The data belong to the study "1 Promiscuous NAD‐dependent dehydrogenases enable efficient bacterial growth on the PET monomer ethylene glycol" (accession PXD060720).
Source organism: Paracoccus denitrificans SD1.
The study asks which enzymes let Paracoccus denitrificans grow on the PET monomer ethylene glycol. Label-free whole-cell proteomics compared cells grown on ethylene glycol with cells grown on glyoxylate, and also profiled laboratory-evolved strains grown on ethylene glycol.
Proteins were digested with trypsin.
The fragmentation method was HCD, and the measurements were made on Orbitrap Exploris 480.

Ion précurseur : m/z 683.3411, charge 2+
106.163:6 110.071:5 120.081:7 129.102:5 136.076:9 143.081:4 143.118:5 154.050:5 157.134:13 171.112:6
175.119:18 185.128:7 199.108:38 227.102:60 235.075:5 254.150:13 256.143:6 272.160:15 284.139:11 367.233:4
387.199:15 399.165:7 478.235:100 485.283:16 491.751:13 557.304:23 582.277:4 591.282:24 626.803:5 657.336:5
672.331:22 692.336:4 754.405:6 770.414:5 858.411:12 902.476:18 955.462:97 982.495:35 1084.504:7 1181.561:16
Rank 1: LAPEPWDGLPDR - 0.99
Mods: none
Mass error: -3.5 ppm
Intensity explained: 73%
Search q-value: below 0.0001
Protein: mannose-1-phosphate guanylyltransferase (Pden_4038, A1B9B0)
Order not shown by the fragments: G8-L9, P10-D11
Explained peaks:
y1	175.119
y3	387.199
y5	557.304
y6	672.331
y7	858.411
y8	955.462
y8++	478.235
y9	1084.504
y10	1181.561
y10++	591.282
y11++	626.803
b2	185.128
y10-H2O++	582.277
a2	157.134
internal GL-CO	143.118
internal GL	171.112
internal PE-CO	199.108
internal PE	227.102
internal PW-CO	256.143
internal PW	284.139
internal PWD	399.165